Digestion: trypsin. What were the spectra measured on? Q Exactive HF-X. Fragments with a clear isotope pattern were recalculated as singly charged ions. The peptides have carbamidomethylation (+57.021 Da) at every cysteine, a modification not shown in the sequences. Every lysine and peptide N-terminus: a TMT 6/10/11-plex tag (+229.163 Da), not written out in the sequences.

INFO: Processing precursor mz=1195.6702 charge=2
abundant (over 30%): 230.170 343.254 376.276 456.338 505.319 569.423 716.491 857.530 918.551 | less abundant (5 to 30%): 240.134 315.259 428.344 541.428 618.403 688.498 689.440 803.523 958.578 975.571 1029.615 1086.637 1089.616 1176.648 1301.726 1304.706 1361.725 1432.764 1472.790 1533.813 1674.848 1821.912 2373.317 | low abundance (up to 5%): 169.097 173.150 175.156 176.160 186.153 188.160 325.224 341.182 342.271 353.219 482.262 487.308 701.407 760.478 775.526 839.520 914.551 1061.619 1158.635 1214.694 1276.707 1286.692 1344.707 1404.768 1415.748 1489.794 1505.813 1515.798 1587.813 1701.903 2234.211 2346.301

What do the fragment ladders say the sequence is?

The neutral mass is 2389.326 Da for the 2+ precursor at m/z 1195.6702.

y series from the C-terminal end, starting value H2O + H+ (19.018):
y1 376.276: +357.258 = K(+229.16)
y2 505.319: +129.043 = E
y3 618.403: +113.084 = L/I
y4 689.440: +71.037 = A
y5 760.478: +71.038 = A
y6 857.530: +97.052 = P
y7 958.578: +101.048 = T
y8 1029.615: +71.037 = A
y9 1086.637: +57.022 = G
y10 1214.694: +128.057 = Q
y11 1301.726: +87.032 = S
y13 1472.790: +171.064 = perhaps G + N (order unknown)
y14 1587.813: +115.023 = D
y15 1674.848: +87.035 = S
y16 1821.912: +147.064 = F
Between the last y ion and the whole peptide (MH+): 568.42 = a gap (residues unknown)

b-ion ladder, read starting at the N-terminus, from a single proton (1.007):
b1 343.254: +342.247 = L/I with the terminal +229.16
b2 456.338: +113.084 = L/I
b3 569.423: +113.085 = L/I
b4 716.491: +147.068 = F
b5 803.523: +87.032 = S
b6 918.551: +115.028 = D
b7 975.571: +57.020 = G
b8 1089.616: +114.045 = N
b9 1176.648: +87.032 = S
b10 1304.706: +128.058 = Q
b11 1361.725: +57.019 = G
b12 1432.764: +71.039 = A
b13 1533.813: +101.049 = T
b15 1701.903: +168.090 = perhaps A + P (order unknown)

Result: LLLFSDGNSQGATPAAIEK, 2389.326 Da (calculated). The steps do not tell L from I, so the letters chosen there are not shown by the ladders.

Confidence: secure
Peaks accounted for: 376.276 y1; 505.319 y2; 618.403 y3; 689.440 y4; 760.478 y5; 857.530 y6; 958.578 y7; 1029.615 y8; 1086.637 y9; 1214.694 y10; 1301.726 y11; 1472.790 y13; 1587.813 y14; 1674.848 y15; 1821.912 y16; 343.254 b1; 456.338 b2; 569.423 b3; 716.491 b4; 803.523 b5; 918.551 b6; 975.571 b7; 1089.616 b8; 1176.648 b9; 1304.706 b10; 1361.725 b11; 1432.764 b12; 1533.813 b13; 1701.903 b15; 487.308 y2-H2O; 839.520 y6-H2O; 1158.635 b9-H2O; 1286.692 b10-H2O; 1344.707 b11-NH3; 1515.798 b13-H2O; 315.259 a1; 428.344 a2; 541.428 a3; 688.498 a4; 775.526 a5; 1061.619 a8; 1276.707 a10; 1404.768 a12; 1505.813 a13; 169.097 internal PA; 240.134 internal PAA; 341.182 internal ATPA; 353.219 internal PAAI; 482.262 internal PAAIE; 230.170 cleaved tag